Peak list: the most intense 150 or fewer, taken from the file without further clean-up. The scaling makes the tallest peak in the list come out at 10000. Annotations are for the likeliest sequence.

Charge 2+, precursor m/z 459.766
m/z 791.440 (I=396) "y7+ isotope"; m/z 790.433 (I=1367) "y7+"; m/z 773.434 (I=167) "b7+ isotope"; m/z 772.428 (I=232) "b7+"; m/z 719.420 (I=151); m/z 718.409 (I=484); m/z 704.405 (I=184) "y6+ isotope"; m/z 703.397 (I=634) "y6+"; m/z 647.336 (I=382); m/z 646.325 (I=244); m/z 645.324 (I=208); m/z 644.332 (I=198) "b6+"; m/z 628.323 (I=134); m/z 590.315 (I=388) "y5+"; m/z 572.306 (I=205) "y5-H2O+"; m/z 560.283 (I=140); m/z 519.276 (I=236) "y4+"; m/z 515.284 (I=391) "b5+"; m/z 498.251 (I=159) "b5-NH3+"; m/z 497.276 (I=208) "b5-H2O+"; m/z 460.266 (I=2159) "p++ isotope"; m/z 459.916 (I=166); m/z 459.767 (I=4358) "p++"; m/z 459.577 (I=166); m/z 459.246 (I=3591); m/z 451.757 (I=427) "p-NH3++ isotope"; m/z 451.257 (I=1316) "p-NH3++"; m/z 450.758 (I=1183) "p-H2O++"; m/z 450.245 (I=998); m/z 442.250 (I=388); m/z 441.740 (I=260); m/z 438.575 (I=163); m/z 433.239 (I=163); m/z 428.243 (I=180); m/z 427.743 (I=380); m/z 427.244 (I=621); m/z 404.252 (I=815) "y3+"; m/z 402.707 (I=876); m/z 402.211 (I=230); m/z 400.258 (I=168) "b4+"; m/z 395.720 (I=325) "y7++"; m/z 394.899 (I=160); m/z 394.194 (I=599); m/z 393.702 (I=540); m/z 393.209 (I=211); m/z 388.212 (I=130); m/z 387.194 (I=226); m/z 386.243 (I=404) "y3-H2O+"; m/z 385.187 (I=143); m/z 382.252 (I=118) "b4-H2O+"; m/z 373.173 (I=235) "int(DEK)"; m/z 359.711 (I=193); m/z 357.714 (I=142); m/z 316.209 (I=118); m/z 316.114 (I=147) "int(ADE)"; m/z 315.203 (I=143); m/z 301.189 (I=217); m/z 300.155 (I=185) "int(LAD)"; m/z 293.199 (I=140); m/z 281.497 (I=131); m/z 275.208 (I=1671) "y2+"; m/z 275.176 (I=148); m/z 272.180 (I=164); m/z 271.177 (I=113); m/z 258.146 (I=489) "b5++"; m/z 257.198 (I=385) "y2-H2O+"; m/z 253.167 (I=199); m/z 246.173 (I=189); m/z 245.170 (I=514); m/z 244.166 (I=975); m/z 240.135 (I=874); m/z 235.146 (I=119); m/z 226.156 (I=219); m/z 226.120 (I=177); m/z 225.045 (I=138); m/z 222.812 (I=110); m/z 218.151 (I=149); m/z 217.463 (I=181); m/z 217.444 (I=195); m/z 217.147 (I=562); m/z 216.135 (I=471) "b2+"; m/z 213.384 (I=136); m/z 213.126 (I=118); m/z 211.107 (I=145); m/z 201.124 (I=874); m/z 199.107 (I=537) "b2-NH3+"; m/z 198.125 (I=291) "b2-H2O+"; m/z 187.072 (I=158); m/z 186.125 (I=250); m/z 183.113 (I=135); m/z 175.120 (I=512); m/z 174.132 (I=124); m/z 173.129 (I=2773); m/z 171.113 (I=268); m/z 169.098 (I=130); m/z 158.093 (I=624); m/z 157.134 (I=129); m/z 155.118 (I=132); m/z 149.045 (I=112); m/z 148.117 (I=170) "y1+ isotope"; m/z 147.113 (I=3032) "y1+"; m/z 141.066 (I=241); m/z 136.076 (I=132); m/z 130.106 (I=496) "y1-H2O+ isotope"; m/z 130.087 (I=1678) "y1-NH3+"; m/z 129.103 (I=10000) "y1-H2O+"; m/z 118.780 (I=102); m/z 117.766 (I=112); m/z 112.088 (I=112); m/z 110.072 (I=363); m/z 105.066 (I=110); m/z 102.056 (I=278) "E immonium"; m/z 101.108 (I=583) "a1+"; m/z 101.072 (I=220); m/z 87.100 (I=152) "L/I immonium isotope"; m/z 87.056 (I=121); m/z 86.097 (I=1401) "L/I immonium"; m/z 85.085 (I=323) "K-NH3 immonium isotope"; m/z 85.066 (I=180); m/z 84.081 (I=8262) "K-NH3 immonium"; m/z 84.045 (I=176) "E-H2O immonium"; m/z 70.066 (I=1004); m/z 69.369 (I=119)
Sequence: KSLADEKK (0.99)
PTMs: none
Elemental formula: C39H71N11O14
Bond coverage: 7 of 7
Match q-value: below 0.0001
Order not fixed by the main ion series: none

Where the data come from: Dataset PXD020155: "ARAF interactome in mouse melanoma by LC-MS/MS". Sample origin: Mus musculus. Sample conditions: strain: NRAS-mutated mouse melanoma cells; material: cultured melanoma cells; medium: HAM F-12 with 10% fetal bovine serum; extract: anti-ARAF immunoprecipitation, on-bead tryptic digest. Digestion: trypsin. The mass spectrometer used was Q Exactive HF-X, with HCD as the fragmentation method.